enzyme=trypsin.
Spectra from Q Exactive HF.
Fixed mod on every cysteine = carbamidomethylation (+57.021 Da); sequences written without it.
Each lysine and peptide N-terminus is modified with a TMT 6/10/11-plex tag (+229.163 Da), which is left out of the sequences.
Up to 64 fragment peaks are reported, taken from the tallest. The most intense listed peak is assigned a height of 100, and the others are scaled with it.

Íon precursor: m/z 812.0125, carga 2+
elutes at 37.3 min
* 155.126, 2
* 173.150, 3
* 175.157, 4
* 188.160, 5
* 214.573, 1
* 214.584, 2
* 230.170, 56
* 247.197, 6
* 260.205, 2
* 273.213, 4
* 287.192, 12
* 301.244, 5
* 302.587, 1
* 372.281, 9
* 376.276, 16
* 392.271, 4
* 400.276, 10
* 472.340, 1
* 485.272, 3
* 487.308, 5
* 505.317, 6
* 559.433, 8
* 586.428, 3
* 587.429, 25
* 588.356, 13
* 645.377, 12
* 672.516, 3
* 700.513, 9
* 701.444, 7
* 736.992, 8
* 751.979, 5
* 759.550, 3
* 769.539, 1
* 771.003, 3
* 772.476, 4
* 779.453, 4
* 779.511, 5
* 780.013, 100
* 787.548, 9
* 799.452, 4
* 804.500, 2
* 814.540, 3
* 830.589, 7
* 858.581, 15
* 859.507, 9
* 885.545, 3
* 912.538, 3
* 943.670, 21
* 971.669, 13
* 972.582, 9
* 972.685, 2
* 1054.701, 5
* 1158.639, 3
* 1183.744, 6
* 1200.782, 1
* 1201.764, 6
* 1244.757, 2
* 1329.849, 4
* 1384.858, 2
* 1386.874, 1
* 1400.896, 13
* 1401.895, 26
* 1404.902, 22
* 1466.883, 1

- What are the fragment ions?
  cleaved tag 230.170; y1 376.276; y2-H2O 487.308; y2 505.317; a1 559.433; b1 587.429; y3-CH4SO 588.356; a2 672.516; b2 700.513; y4-CH4SO 701.444; a3 759.550; b3-H2O 769.539; y5-CH4SO 772.476; parent-CH4SO++ 780.013; b3 787.548; a4 830.589; b4 858.581; y6-CH4SO 859.507; a5 943.670; b5 971.669; b6-CH4SO 1054.701; b7-CH4SO 1183.744

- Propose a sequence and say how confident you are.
  KLSAIM[Oxidation]EK (very strong)

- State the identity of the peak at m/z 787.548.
  Identity of m/z 787.548: b3 - the first 3 residues (KLS), charge 1+.

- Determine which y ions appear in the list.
  y1 and y2.

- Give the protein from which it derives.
  Adenylate kinase isoenzyme 1 (Ak1, Q9R0Y5), residues 56 to 63.

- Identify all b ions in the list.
  b1, b2, b3, b4 and b5.